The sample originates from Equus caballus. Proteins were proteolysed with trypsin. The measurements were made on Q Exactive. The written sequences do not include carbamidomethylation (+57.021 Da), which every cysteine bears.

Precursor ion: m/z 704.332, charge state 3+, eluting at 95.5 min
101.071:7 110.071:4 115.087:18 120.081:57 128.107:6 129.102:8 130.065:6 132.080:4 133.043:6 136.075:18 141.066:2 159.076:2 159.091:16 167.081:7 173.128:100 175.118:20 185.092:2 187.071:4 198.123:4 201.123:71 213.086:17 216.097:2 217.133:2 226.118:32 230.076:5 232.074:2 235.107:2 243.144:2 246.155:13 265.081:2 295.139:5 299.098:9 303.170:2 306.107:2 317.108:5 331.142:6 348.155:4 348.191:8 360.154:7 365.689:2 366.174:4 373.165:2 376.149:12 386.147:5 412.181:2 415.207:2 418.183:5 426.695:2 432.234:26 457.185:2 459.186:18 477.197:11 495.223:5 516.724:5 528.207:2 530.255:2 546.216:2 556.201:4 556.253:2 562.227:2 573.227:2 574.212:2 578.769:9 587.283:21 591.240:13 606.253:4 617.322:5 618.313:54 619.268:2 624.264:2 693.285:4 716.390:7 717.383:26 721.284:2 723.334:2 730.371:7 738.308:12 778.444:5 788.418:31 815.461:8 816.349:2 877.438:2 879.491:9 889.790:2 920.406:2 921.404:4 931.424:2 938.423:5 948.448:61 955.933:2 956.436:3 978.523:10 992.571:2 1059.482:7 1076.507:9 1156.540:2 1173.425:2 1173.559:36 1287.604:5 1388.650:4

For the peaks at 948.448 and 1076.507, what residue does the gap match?
The gap is 128.059, which matches glutamine (Q), residue mass 128.059.

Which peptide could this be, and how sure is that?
{"TVFPDYTNPQCAVWWAR": "99%"}

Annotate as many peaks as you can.
| m/z | ion |
|---|---|
| 173.128 | a2 |
| 201.123 | b2 |
| 948.448 | y7 |
| 120.081 | F immonium |
| 618.313 | y4 |
| 1173.559 | y9 |
| 226.118 | int(PQ) |
| 788.418 | y6 |
| 717.383 | y5 |
| 432.234 | y3 |
| 587.283 | y9^2 |
| 175.118 | y1 |
| 136.075 | Y immonium |
| 213.086 | int(PD) |
| 159.091 | W immonium |
| 591.240 | int(PDYTN) |
| 246.155 | y2 |
| 376.149 | int(PDY) |
| 477.197 | int(PDYT) |
| 1076.507 | y8 |
| 578.769 | y9-NH3^2 |
| 348.191 | b3 |
| 1059.482 | y8-NH3 |
| 101.071 | Q immonium |
| 360.154 | int(FPD) |
| 133.043 | C(cam) immonium |
| 331.142 | int(CAV) |
| 386.147 | int(PQC) |
| 1287.604 | y10 |
| 938.423 | b8 |
| 198.123 | int(PQ-CO) |
| 921.404 | b8-NH3 |
| 1388.650 | y11 |
| 956.436 | y15^2+i |
| 185.092 | int(PD-CO) |
| 232.074 | int(CA) |
| 556.253 | int(PQCAV) |
| 920.406 | b8-H2O |
| 457.185 | int(PQCA) |
| 415.207 | y3-NH3 |
| 1156.540 | y9-NH3 |
| 723.334 | b6 |
| 373.165 | int(WW) |
| 216.097 | int(TN) |
| 955.933 | y15^2 |
| 931.424 | y7-NH3 |

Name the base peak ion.
m/z: 173.128 | Ion: a2 | Description: the first 2 residues (TV), charge 1+, minus CO

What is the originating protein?
Maltase-glucoamylase (MGAM, A0A3Q2LDB5), residues 524 to 540.

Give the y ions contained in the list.
y1, y2, y3, y4, y5, y6, y7, y8, y9, y10, y11 and y15.